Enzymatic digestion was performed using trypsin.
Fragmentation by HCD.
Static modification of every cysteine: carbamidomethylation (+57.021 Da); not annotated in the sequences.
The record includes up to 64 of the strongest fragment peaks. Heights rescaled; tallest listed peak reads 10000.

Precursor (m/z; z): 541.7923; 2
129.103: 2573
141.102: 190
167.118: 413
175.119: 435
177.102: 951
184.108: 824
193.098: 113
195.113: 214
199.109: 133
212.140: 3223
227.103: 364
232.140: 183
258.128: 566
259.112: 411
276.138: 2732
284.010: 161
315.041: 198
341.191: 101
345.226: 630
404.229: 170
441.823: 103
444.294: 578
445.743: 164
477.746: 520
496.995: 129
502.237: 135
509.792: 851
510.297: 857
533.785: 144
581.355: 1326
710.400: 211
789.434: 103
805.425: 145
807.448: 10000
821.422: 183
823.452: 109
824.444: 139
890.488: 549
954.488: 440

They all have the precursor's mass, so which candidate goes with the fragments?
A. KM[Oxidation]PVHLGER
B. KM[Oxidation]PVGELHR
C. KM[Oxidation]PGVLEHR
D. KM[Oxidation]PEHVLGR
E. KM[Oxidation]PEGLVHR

Result: D, KM[Oxidation]PEHVLGR.

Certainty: 0.99
Peaks accounted for: 807.448 -> y7 | 212.140 -> b2-CH4SO | 276.138 -> b2 | 581.355 -> y5 | 510.297 -> precursor-CH4SO^2 13C | 509.792 -> precursor-CH4SO^2 | 345.226 -> y3 | 444.294 -> y4 | 258.128 -> b2-H2O | 890.488 -> y8-CH4SO | 477.746 -> y8^2 | 954.488 -> y8 | 175.119 -> y1 | 259.112 -> b2-NH3 | 227.103 -> int(PE) | 710.400 -> y6 | 232.140 -> y2 | 404.229 -> y7^2 | 502.237 -> b4 | 199.109 -> int(PE-CO) | 789.434 -> y7-H2O